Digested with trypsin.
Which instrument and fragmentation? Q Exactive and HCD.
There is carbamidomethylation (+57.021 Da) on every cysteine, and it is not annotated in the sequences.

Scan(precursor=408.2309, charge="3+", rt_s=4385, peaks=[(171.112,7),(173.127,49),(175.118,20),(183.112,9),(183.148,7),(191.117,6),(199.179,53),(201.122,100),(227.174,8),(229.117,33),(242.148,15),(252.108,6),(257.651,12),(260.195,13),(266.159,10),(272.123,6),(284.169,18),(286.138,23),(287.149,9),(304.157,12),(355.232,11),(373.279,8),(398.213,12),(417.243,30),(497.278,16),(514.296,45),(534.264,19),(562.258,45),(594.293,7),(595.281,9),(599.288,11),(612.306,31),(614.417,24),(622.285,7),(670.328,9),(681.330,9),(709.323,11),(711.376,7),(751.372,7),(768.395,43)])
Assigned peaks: y2+ +HK 284.17; y3+ +N 398.21; y4+ +V 497.28; y5+ +D 612.31; y6+ +V 711.38; y7+ +G 768.40; b2+ +LI 227.17; y2-H2O+ 266.16; y5-H2O+ 594.29; y5-NH3+ 595.28; y7-NH3+ 751.37; a2+ 199.18; GVD internal 272.12; DLG internal 286.14
Possible identities:
1) LIDLGVDVNHK (high)
Error: -0.7 ppm; Bonds covered: 7 of 10; Neutral mass: 1221.671 Da; Residues the ladder does not order: D3-L4, H10-K11